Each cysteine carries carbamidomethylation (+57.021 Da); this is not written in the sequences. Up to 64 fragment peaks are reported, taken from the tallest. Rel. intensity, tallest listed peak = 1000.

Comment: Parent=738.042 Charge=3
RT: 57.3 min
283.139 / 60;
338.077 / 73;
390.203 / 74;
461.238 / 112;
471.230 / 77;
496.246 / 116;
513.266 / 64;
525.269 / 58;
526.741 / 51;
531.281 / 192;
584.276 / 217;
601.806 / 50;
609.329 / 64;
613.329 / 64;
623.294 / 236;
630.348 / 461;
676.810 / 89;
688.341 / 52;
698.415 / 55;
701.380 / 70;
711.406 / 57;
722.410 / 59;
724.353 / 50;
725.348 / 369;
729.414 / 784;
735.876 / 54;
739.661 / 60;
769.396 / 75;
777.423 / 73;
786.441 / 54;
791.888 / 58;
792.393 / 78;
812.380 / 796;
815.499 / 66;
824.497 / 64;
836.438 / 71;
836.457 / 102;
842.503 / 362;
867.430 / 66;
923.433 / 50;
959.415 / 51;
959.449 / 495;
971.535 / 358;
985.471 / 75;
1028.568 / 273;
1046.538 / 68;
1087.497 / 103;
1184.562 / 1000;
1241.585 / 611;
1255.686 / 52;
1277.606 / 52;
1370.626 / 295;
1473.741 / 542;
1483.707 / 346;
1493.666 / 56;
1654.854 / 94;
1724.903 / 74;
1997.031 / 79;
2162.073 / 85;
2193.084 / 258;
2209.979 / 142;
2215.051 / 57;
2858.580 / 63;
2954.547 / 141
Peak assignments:
- 390.203: y3 +ENK
- 461.238: y4 +A
- 725.348: y6 +TY
- 812.380: y7 +S
- 959.449: y8 +F
- 1087.497: y9 +Q
- 1184.562: y10 +P
- 1241.585: y11 +G
- 1370.626: y12 +E
- 1483.707: y13 +I
- 791.888: y14++ +V
- 531.281: b5
- 630.348: b6 +V
- 729.414: b7 +V
- 842.503: b8 +I
- 971.535: b9 +E
- 1028.568: b10 +G
- 471.230: y8-H2O++
- 584.276: y10-NH3++
- 676.810: y12-H2O++
- 513.266: b5-H2O
- 613.329: b6-NH3
- 711.406: b7-H2O
- 824.497: b8-H2O
- 735.876: b14-NH3++
- 867.430: b16-H2O++
- 283.139: internal GPQ
- 792.393: y14++ isotope
Suggested sequence: DKSTVVVIEGPQFSTYAENK (confidence 99%)
Modifications: none; Molecular formula: C98H154N24O34; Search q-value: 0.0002; From protein: Purine nucleoside phosphorylase (BJG266_LOCUS37336, A0A818LVY3); Location: 162-181; Measured neutral mass: 2211.104 Da

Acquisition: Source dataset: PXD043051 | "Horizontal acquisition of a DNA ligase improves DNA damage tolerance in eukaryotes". The sample was sourced from Adineta vaga. Conditions of this sample: material: whole animal soluble protein extract. The digest was prepared with trypsin. Measurements were performed with timsTOF Pro as the instrument.